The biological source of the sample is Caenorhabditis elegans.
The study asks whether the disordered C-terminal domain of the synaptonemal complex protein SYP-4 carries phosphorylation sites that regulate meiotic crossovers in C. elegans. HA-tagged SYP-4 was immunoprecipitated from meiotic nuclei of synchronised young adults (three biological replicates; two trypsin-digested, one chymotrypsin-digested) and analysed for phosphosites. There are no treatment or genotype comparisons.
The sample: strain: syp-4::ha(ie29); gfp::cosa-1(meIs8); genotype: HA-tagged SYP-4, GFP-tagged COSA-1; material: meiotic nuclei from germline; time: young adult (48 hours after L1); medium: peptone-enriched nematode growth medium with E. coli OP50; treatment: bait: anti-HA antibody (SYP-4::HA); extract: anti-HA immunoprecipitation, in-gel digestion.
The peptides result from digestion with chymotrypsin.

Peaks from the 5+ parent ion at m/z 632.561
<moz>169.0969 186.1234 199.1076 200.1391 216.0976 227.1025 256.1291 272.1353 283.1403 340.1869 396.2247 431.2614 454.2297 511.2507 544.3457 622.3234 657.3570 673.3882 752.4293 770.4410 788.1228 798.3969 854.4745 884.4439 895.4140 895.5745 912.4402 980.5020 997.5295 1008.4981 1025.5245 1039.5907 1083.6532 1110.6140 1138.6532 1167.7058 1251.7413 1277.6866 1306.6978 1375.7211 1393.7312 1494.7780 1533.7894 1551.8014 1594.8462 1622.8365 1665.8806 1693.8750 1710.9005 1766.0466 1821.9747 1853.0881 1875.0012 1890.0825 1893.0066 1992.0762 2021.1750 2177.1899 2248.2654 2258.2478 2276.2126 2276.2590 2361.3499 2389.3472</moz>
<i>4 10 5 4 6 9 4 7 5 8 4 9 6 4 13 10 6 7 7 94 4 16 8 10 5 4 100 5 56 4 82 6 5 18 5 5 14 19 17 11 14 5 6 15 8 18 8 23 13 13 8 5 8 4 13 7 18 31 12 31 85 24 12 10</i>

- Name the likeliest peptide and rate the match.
  RDGRGAGQNIIPASTGAAKAVGKVIPELNGKL, 99%

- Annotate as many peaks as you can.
  PA internal 169.0969
GK internal 186.1234
PE-CO internal 199.1076
AK internal 200.1391
PE internal 227.1025
PAS internal 256.1291
b(2) 272.1353
IPE internal 340.1869
y(4) 431.2614
PELN internal 454.2297
PELNG internal 511.2507
y(5) 544.3457
y(6) 673.3882
y(7)-H2O 752.4293
y(7) 770.4410
b(8) 798.3969
a(9) 884.4439
b(9)-NH3 895.4140
b(9) 912.4402
a(10) 997.5295
b(10)-NH3 1008.4981
b(10) 1025.5245
y(11) 1167.7058
b(13) 1306.6978
b(14)-H2O 1375.7211
b(14) 1393.7312
b(15) 1494.7780
b(16)-H2O 1533.7894
b(16) 1551.8014
a(17) 1594.8462
b(17) 1622.8365
a(18) 1665.8806
b(18) 1693.8750
y(18) 1766.0466
b(19) 1821.9747
y(19) 1853.0881
b(20)-H2O 1875.0012
b(20) 1893.0066
b(21) 1992.0762
y(21) 2021.1750
b(23) 2177.1899
a(24) 2248.2654
b(24)-H2O 2258.2478
b(24) 2276.2590
a(25) 2361.3499
b(25) 2389.3472

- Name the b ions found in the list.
  b2, b8, b9, b10, b13, b14, b15, b16, b17, b18, b19, b20, b21, b23, b24 and b25.

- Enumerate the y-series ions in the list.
  y4, y5, y6, y7, y11, y18, y19 and y21.

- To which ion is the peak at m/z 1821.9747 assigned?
  The m/z 1821.9747 peak is b(19), meaning the first 19 residues (RDGRGAGQNIIPASTGAAK), charge 1+.

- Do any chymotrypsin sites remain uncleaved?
  Total missed: 1 (after L28).